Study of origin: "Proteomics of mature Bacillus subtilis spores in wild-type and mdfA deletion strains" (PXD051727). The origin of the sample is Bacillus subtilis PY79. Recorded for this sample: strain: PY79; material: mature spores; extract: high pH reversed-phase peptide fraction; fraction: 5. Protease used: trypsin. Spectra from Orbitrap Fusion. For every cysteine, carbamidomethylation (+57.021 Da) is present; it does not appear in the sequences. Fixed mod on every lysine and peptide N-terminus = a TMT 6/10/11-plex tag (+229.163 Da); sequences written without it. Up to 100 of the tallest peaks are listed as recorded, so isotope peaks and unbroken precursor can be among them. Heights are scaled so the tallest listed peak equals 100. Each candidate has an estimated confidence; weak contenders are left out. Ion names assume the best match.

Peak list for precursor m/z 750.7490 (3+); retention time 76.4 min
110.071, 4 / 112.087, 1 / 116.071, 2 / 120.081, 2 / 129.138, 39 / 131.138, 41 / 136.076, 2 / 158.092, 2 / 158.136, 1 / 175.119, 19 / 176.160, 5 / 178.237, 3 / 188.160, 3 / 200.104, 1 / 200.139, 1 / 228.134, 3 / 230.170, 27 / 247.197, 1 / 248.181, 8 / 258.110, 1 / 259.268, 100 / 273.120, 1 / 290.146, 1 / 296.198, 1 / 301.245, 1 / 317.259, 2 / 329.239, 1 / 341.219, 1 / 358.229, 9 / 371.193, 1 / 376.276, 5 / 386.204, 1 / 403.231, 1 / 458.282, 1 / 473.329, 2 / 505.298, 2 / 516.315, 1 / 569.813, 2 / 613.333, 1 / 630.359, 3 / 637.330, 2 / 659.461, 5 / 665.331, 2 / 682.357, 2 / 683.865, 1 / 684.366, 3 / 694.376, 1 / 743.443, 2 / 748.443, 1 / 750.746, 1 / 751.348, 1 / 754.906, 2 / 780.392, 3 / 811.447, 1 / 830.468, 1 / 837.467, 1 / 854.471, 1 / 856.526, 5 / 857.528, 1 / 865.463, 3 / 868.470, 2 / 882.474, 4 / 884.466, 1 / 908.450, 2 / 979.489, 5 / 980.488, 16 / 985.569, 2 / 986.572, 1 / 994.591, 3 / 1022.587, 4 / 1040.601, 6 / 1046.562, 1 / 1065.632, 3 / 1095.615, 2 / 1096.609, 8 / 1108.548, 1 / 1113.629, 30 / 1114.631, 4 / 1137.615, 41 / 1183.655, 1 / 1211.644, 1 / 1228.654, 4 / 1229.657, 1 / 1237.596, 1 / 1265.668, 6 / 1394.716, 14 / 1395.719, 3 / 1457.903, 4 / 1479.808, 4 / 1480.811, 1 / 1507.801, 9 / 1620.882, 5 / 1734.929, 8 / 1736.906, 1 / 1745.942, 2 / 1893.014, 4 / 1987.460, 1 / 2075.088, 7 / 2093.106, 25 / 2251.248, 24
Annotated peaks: y1 = 175.119 | y2 = 290.146 | y3 = 403.231 | y4 = 516.315 | y5 = 630.359 | y6 = 743.443 | y7 = 856.526 | y8 = 985.569 | y9 = 1113.629 | y10 = 1228.654 | y12 = 1745.942 | y13 = 1893.014 | b1 = 358.229 | b2 = 505.298 | b3 = 665.331 | b4 = 1022.587 | b5 = 1137.615 | b6 = 1265.668 | b7 = 1394.716 | b8 = 1507.801 | b9 = 1620.882 | b10 = 1734.929 | y1-NH3 = 158.092 | y2-NH3 = 273.120 | y3-NH3 = 386.204 | y5-NH3 = 613.333 | y9-H2O = 1095.615 | y9-NH3 = 1096.609 | a3 = 637.330 | a4 = 994.591 | a8 = 1479.808 | precursor^3+ = 750.746 | LLN internal = 341.219 | QEL internal = 371.193 | FCKD internal = 780.392 | immonium R-NH3 = 112.087 | immonium F = 120.081 | tag ion = 230.170 | reporter = 129.138 | reporter = 131.138 | y7 M+1 = 857.528 | y8 M+1 = 986.572 | y9 M+1 = 1114.631 | y10 M+1 = 1229.657 | b7 M+1 = 1395.719 | a8 M+1 = 1480.811
Peptide: QFCKDQELLNILDR - secure, 99%
Molecular formula: C93[13C]8H166N24[15N]2O29S; Monoisotopic mass: 2249.2244 Da; Matched intensity: 54%; Cleavages seen: 13 of 13; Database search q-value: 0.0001; Measured neutral mass: 2249.225 Da; Order not shown by the fragments: none